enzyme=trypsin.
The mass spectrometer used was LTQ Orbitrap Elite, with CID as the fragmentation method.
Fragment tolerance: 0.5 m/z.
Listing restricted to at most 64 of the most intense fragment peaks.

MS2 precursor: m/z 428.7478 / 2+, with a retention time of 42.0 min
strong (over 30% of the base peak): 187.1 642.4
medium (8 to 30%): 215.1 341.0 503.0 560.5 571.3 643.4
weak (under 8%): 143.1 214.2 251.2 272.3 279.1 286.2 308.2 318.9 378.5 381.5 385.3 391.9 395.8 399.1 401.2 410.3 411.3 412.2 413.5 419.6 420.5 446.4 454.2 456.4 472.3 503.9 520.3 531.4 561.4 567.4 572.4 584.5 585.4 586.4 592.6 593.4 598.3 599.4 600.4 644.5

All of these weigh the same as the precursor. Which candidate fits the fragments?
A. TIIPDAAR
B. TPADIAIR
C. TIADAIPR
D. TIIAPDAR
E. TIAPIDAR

Answer: C

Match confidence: almost certain, 99%
Fragment annotation: 187.1 a2, 215.1 b2, 272.3 y2, 286.2 b3, 385.3 y3, 401.2 b4, 456.4 y4, 472.3 b5, 567.4 b6-H2O, 571.3 y5, 572.4 y5 M+1, 585.4 b6, 586.4 b6 M+1, 642.4 y6, 643.4 y6 M+1